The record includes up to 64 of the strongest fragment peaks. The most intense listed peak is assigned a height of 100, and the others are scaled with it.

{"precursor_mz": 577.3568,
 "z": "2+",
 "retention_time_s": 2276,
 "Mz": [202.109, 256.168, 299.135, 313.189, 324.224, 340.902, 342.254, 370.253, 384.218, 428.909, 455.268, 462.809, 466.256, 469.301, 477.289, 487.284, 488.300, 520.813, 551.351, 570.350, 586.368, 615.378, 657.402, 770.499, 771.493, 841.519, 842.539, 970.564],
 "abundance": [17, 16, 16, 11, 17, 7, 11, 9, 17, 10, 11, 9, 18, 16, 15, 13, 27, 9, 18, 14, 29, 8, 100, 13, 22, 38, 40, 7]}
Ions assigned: y5 at 586.368, y6 +A at 657.402, y7 +L at 770.499, y8 +A at 841.519, y10^2+ +AQ at 520.813, b3 +LAQ at 313.189, b4 +A at 384.218
Ranked matches:
1. LAQALAVLAQR, probability 99%
Mods: none
Chemical formula: C51H92N16O14
Calculated monoisotopic mass: 1152.6979 Da
Backbone bonds with an ion: 5 of 10
Protein match: 3-carboxy-cis,cis-muconate cycloisomerase (CCNA_02493, A0A0H3CC92)
Position in protein: 129-139
Neutral mass: 1152.699 Da
Order not shown by the fragments: A2-Q3, V7-R11

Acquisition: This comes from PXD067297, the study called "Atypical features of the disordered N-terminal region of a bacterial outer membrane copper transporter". The biological source of the sample is Caulobacter vibrioides NA1000. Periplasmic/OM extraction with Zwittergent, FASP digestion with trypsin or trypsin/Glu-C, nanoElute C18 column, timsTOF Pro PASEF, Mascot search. Sample conditions: strain: NA1000; medium: PYE. The digest was prepared with trypsin. Spectra were acquired on timsTOF Pro.